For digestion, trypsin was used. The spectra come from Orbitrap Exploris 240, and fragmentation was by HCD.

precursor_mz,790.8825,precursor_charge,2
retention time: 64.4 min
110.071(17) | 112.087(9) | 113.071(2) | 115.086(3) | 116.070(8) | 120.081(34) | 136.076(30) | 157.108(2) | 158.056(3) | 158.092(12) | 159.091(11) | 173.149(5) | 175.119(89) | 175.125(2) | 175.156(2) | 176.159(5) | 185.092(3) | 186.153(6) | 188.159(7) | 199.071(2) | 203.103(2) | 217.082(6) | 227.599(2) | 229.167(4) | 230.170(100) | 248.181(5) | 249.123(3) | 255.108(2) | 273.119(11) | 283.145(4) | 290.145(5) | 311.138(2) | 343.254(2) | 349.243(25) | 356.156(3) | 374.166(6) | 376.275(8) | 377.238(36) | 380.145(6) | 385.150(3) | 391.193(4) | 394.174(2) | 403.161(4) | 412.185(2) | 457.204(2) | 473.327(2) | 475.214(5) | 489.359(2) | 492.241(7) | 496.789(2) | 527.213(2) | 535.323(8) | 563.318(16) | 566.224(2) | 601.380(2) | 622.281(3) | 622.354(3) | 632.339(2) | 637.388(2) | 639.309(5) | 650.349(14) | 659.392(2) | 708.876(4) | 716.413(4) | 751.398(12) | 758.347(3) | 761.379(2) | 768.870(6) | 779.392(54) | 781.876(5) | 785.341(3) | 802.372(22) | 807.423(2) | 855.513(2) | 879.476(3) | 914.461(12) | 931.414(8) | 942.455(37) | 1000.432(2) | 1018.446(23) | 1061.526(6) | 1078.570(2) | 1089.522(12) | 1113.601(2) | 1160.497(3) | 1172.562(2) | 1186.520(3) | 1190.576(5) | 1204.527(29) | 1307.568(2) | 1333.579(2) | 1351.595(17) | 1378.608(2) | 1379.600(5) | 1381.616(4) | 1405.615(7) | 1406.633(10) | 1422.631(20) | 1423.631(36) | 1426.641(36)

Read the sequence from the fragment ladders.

Precursor at m/z 790.8825 and 2+, hence neutral mass 1579.750 Da.

Beginning at water plus a proton (19.018), read the y ions from the C-terminus:
y1 175.119: +156.101 = R
y2 290.145: +115.026 = D
y3 391.193: +101.048 = T
y4 492.241: +101.048 = T
y5 639.309: +147.068 = F
y6 802.372: +163.063 = Y
y7 931.414: +129.042 = E
y8 1018.446: +87.032 = S
y9 1204.527: +186.081 = W
Difference between MH+ and the last y ion: 376.23 = F with the terminal +229.16

b fragments, read from the N-terminus, starting with one proton (1.007):
b1 377.238: +376.231 = F with the terminal +229.16
b2 563.318: +186.080 = W
b3 650.349: +87.031 = S
b4 779.392: +129.043 = E
b5 942.455: +163.063 = Y
b6 1089.522: +147.067 = F
b7 1190.576: +101.054 = T
b9 1406.633: +216.057 = maybe D + T, or E + S; order not shown
From the last b ion up to MH+ less water: 156.11 = R

Peptide match [TMT6plex]-FWSEYFTTDR; calc. mass 1579.751 Da.

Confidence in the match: 0.99
Ions assigned:
230.170,tag ion
175.119,y1
779.392,b4
942.455,b5
377.238,b1
120.081,Imm-F
136.076,Imm-Y
1204.527,y9
349.243,a1
1018.446,y8
802.372,y6
563.318,b2
650.349,b3
158.092,y1-17
751.398,a4
1089.522,b6
914.461,a5
159.091,Imm-W
273.119,y2-17
1406.633,b9
112.087,Imm-R-17
931.414,y7
535.323,a2
492.241,y4
217.082,int(SE)
1061.526,a6
374.166,y3-17
380.145,int(SEY)
781.876,p-18^2+
639.309,y5
290.145,y2
475.214,y4-17
1190.576,b7
283.145,int(YF-28)
391.193,y3
403.161,int(WSE)
385.150,int(WSE-18)
622.354,a3
1186.520,y9-18
185.092,int(TT-18)
785.341,y6-17
249.123,int(FT)
622.281,y5-17
157.108,y1-18
1172.562,b7-18
527.213,int(SEYF)
311.138,int(YF)
412.185,int(YFT)
632.339,b3-18
1000.432,y8-18
394.174,int(YFT-18)
199.071,int(SE-18)
761.379,b4-18
566.224,int(WSEY)
457.204,y7-18^2+
203.103,int(TT)